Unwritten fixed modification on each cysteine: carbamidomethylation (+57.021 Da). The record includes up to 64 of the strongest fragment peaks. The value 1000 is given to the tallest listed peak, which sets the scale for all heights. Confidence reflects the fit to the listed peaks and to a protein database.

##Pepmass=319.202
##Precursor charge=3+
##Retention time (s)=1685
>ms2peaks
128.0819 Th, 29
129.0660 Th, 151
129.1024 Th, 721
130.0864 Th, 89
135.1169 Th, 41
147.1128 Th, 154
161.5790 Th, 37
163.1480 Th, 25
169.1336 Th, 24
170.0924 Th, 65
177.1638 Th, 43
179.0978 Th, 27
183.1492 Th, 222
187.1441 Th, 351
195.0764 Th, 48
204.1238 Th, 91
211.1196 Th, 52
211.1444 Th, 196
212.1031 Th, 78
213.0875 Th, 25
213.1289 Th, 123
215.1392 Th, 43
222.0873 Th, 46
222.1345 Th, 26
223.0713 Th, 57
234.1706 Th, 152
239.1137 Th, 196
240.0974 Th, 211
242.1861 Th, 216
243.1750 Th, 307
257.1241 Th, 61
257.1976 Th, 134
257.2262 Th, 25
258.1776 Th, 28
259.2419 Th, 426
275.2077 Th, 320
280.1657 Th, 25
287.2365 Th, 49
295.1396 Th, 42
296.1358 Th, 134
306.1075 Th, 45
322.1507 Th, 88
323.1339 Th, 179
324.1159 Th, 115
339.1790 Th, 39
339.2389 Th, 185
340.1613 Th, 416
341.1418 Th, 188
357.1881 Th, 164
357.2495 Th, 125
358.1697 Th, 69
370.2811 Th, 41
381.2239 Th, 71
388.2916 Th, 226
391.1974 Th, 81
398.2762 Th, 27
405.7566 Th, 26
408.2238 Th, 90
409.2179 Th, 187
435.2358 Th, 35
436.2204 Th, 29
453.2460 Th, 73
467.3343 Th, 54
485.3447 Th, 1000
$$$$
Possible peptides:
1. QQTIPLKK - 99%
PTMs: none; Elemental formula: C43H78N12O12; Matched intensity: 52%; Bond coverage: 6 of 7; Protein's organism: Homo sapiens; Precursor neutral mass: 954.584 Da
What each peak is:
129.1024: y1-H2O
130.0864: y1-NH3
147.1128: y1
239.1137: b2-H2O
240.0974: b2-NH3
243.1750: y4 2+
257.1241: b2
257.1976: y2-H2O
258.1776: y2-NH3
275.2077: y2
339.2389: internal PLK
340.1613: b3-H2O
341.1418: b3-NH3
358.1697: b3
370.2811: y3-H2O
388.2916: y3
405.7566: y7-NH3 2+
453.2460: b4-H2O
467.3343: y4-H2O
485.3447: y4

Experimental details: The sample originates from Homo sapiens. Digestion: trypsin. Fragmented by HCD.